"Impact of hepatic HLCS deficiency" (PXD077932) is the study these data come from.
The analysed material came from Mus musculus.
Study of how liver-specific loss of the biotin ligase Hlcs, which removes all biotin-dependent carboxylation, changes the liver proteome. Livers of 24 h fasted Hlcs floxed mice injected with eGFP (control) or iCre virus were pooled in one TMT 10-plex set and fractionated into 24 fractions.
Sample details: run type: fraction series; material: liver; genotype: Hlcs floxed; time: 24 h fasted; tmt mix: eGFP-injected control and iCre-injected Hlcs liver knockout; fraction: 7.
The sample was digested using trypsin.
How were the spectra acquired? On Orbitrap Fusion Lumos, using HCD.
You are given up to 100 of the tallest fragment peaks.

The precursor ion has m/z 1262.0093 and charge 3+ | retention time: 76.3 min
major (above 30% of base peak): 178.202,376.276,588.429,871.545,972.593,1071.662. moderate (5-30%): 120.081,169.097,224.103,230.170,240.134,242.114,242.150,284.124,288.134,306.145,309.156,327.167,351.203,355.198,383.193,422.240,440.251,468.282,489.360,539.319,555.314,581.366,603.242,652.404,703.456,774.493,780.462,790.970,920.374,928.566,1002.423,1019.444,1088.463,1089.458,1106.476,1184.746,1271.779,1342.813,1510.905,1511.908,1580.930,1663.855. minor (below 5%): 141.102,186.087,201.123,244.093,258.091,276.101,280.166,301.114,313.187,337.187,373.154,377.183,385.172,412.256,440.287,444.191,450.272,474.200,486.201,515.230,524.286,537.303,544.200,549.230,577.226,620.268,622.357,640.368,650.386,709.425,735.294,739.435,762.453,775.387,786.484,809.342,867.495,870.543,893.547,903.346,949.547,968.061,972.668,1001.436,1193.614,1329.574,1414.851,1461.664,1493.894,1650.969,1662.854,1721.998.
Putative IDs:
  ASFANEDGQVSPGSLLLAGAIAGM(+15.99)PAASLVTPADVIK(+229.16) [90%]
  ASFANEDGQVSP(+15.99)GSLLLAGAIAGMPAASLVTPADVIK(+229.16) [5%]
The doubt is over which residue is modified.
Calculated monoisotopic mass: 3782.9967 Da
Explained intensity: 75%
Cleavages seen: 19 of 36
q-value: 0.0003
Species: Mus musculus
Order not fixed by the main ion series: A1-F3, N5-E6, G8-Q9, P12-M24, P25-A26
Fragment annotation, taking the likeliest candidate: {"Imm-F": 120.08, "PA-CO internal": 141.10, "PA internal": 169.10, "AN internal": 186.09, "SL internal": 201.12, "SPG-H2O internal": 224.10, "intact tag": 230.17, "PAA internal": 240.13, "SPG internal": 242.11, "LAG internal": 242.15, "NE internal": 244.09, "AGM(+15.99) internal": 276.10, "PAD internal": 284.12, "b3-H2O": 288.13, "DGQ internal": 301.11, "b3": 306.15, "LAGA internal": 313.19, "PAAS internal": 327.17, "PGSL internal": 355.20, "AGM(+15.99)P internal": 373.15, "y1": 376.28, "b4": 377.18, "PADV internal": 383.19, "TPAD internal": 385.17, "PAASL internal": 440.25, "PGSLL internal": 468.28, "b5-NH3": 474.20, "y2": 489.36, "PAASLV internal": 539.32, "PGSLLL internal": 581.37, "y3": 588.43, "b6-NH3": 603.24, "b6": 620.27, "y4": 703.46, "b7": 735.29, "y5": 774.49, "y6": 871.55, "b9-NH3": 903.35, "b9": 920.37, "y7": 972.59, "b10-H2O": 1001.44, "b10-NH3": 1002.42, "b10": 1019.44, "y8": 1071.66, "b11-H2O": 1088.46, "b11-NH3": 1089.46, "b11": 1106.48, "y9": 1184.75, "y10": 1271.78, "b14-H2O": 1329.57, "y11": 1342.81, "y13": 1510.91, "y13 13C": 1511.91, "y15-CH4SO": 1650.97, "y16-CH4SO": 1722.00}